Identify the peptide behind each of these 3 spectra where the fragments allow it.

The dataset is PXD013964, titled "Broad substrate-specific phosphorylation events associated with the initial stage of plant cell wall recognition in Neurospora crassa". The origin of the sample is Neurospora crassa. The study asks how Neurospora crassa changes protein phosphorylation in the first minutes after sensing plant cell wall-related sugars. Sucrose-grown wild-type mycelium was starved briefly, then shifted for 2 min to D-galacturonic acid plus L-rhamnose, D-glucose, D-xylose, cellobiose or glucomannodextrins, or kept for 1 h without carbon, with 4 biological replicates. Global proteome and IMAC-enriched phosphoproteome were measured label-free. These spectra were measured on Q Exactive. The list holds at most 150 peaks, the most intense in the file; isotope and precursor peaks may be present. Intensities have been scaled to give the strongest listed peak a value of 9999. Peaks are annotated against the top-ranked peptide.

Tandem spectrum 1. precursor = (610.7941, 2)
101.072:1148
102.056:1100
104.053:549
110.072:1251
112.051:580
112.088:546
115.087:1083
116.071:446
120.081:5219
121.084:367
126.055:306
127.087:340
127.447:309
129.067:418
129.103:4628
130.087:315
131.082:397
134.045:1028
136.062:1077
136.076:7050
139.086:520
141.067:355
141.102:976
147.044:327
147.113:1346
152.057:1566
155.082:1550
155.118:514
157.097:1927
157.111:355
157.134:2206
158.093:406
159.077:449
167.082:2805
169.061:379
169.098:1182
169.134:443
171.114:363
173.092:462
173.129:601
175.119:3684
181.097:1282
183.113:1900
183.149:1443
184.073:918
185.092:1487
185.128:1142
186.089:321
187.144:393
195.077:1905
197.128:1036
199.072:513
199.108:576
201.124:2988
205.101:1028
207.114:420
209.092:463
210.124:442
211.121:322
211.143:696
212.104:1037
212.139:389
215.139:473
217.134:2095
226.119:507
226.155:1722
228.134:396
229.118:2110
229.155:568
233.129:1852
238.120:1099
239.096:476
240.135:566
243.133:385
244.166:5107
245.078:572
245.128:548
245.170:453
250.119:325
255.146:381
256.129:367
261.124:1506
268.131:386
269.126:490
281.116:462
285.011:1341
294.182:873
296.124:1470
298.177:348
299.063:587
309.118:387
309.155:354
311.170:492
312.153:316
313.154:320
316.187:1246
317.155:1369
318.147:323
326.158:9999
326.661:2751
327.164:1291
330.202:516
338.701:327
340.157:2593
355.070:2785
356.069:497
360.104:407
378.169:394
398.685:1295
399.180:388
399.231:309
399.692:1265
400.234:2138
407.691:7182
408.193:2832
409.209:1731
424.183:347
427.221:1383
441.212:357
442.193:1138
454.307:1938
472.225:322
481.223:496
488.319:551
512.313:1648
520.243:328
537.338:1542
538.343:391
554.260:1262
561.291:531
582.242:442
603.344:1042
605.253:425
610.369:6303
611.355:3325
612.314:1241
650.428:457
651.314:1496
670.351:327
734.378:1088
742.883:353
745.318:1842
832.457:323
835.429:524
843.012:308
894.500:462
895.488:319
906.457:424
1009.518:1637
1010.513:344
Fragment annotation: none made
Likeliest peptide: no confident match

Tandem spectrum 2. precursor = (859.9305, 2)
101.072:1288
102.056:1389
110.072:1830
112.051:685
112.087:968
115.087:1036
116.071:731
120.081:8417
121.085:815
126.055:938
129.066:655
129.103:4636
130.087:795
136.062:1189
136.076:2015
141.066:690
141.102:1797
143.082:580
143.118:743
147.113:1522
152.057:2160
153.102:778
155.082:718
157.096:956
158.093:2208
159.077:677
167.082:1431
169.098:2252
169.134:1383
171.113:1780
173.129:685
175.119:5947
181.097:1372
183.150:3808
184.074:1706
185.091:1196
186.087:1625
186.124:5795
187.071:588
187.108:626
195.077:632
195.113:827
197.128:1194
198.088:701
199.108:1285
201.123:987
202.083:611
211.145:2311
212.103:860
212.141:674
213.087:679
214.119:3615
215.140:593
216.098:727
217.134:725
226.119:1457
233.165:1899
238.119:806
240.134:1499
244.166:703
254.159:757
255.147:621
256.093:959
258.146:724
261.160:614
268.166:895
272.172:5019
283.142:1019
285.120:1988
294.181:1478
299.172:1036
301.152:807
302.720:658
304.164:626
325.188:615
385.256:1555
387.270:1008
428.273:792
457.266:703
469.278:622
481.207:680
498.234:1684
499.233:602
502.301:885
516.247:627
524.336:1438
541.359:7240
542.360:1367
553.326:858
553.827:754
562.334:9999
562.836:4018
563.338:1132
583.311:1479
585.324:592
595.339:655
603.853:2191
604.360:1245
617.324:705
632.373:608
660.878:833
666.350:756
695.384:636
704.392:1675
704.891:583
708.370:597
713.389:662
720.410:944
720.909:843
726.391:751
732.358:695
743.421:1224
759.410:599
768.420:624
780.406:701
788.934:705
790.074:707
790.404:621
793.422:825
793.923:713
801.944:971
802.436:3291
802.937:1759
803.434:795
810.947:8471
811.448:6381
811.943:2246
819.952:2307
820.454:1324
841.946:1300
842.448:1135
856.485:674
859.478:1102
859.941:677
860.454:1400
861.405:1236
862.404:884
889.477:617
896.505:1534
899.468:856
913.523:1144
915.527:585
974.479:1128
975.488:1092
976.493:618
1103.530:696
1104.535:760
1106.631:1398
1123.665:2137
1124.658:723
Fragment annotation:
175.12 y1
272.17 y2
428.27 y3
541.36 y4
743.42 y6
913.52 y8
457.27 y8++
1123.67 y10
562.33 y10++
214.12 b2
301.15 b3
158.09 y1-NH3
254.16 y2-H2O
255.15 y2-NH3
524.34 y4-NH3
726.39 y6-NH3
896.51 y8-NH3
1106.63 y10-NH3
553.33 y10-H2O++
603.85 y11-H3PO4++
660.88 y12-H3PO4++
704.39 y13-H3PO4++
283.14 b3-H2O
498.23 b5-H3PO4
708.37 b7-H3PO4
186.12 a2
810.95 precursor-H3PO4++
859.94 precursor++
143.12 LG-CO internal
169.10 VS-H2O internal
171.11 LG internal
173.13 LS-CO internal
183.15 PL-CO internal
184.07 SN-H2O internal
187.11 VS internal
201.12 LS internal
202.08 SN internal
211.15 PL internal
240.13 GLS-H2O internal
258.15 GLS internal
268.17 PLG internal
583.31 PLGLSD internal
112.09 immonium R-NH3
499.23 b5-H3PO4 isotope
542.36 y4 isotope
553.83 y10-H2O++ isotope
562.84 y10++ isotope
563.34 y10++ 2nd isotope
604.36 y11-H3PO4++ isotope
704.89 y13-H3PO4++ isotope
811.45 precursor-H3PO4++ isotope
811.94 precursor-H3PO4++ 2nd isotope
1124.66 y10 isotope
Likeliest peptide: NVSNT(+79.97)PLGLSDIRPR - 99%
Calculated monoisotopic mass: 1717.8512 Da

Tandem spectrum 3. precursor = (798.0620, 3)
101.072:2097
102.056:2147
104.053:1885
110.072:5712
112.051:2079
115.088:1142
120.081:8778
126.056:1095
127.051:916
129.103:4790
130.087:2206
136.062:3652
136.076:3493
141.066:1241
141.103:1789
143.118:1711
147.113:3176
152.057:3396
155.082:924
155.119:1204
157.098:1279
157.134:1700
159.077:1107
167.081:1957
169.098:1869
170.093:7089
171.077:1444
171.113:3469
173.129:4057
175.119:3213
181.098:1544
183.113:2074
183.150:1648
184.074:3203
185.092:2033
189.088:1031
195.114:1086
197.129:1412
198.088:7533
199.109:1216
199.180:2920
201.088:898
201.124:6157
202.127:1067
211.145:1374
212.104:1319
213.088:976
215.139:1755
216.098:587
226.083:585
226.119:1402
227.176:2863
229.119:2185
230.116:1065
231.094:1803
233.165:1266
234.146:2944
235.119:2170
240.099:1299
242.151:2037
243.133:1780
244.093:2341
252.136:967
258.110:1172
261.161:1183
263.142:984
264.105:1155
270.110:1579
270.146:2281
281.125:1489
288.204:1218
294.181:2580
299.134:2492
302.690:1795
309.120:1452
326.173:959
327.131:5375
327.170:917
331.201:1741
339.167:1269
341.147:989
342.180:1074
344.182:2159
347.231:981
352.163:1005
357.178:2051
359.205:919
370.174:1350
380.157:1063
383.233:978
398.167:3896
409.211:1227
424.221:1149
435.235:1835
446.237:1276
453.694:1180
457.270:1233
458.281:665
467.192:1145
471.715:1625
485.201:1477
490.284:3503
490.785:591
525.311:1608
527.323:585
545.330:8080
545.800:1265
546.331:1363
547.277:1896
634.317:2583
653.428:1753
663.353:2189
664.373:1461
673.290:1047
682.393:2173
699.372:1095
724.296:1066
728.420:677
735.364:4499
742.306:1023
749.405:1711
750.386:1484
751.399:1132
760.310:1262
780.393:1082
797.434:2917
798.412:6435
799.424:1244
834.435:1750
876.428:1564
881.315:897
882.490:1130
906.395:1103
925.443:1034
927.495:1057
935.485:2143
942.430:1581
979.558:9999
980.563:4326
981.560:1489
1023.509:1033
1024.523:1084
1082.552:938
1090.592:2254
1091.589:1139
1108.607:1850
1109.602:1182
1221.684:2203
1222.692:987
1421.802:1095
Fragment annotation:
147.11 y1
234.15 y2
347.23 y3
545.33 y5
682.39 y6
979.56 y9
490.28 y9++
1108.61 y10
1221.68 y11
751.40 y13++
1024.52 y19++
216.10 b3
129.10 y1-H2O
130.09 y1-NH3
527.32 y5-H2O
664.37 y6-H2O
1090.59 y10-H2O
545.80 y10-H2O++
127.05 b2-H2O
198.09 b3-H2O
327.13 b4-H2O
398.17 b5-H2O
485.20 b6-H2O
673.29 b8-H2O
760.31 b9-H2O
435.24 PSIH internal
102.06 immonium E
110.07 immonium H
490.79 y9++ isotope
546.33 y5 isotope
980.56 y9 isotope
981.56 y9 2nd isotope
1091.59 y10-H2O isotope
1109.60 y10 isotope
1222.69 y11 isotope
Likeliest peptide: GSAEASTSSIS(+79.97)LLEPSIHPTISK - 40% / GS(+79.97)AEASTSSISLLEPSIHPTISK - 35% / GSAEASTSS(+79.97)ISLLEPSIHPTISK - 5% / something unlisted - 20%